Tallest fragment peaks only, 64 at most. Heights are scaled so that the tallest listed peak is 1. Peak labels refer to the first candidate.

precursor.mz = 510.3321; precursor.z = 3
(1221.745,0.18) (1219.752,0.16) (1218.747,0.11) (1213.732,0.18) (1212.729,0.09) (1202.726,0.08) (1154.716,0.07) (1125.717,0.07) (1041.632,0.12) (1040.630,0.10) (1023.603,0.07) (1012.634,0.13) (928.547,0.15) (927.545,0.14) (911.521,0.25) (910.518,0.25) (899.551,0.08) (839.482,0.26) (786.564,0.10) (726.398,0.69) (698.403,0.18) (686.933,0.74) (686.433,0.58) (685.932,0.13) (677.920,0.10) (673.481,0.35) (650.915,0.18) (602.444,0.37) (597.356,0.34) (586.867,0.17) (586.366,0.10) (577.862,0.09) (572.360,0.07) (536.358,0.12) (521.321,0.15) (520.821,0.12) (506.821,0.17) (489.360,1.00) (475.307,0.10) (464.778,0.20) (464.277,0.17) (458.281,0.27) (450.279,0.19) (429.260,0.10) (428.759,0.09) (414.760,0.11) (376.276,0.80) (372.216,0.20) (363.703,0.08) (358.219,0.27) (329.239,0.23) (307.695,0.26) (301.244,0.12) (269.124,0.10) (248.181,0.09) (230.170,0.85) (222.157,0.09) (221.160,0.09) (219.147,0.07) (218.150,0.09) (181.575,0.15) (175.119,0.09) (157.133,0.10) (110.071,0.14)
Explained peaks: 376.276 y1, 489.360 y2, 602.444 y3, 673.481 y4, 786.564 y5, 536.358 y7^2, 329.239 b1, 458.281 b2, 307.695 b3^2, 372.216 b4^2, 428.759 b5^2, 927.545 b6, 464.277 b6^2, 1040.630 b7, 520.821 b7^2, 597.356 b3-NH3, 726.398 b4-NH3, 363.703 b4-NH3^2, 839.482 b5-NH3, 910.518 b6-NH3, 1023.603 b7-NH3, 301.244 a1, 899.551 a6, 1012.634 a7, 230.170 whole tag, 429.260 b5^2 M+1, 521.321 b7^2 M+1, 911.521 b6-NH3 M+1, 928.547 b6 M+1, 1041.632 b7 M+1
First choice: [+229.1629]-VEREIAILK[+229.1629] (near certain, 99%)
Modifications: a TMT 6/10/11-plex tag on the N-terminus and a TMT 6/10/11-plex tag on K9 | Elemental formula: C64[13C]8H127N15[15N]2O18 | Calculated monoisotopic mass: 1527.9754 Da | Precursor error: -0.6 ppm | Bond coverage: 8 of 8 | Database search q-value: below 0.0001 | Observed mass: 1527.974 Da | Order taken from the database: none

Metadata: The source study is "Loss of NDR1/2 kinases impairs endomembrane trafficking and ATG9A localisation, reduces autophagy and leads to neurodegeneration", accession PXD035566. Species: Mus musculus. Sample details: strain: C57BL/6J background; material: hippocampus; time: postnatal day 20; extract: total proteome (phospho-enrichment flow-through), high-pH reversed-phase fraction; tmt mix: 5 control and 5 Ndr1/2 double knockout hippocampi; fraction: high-pH fraction 4. Proteins were subjected to digestion with trypsin. Fragmentation was carried out by HCD, with Orbitrap Eclipse as the instrument.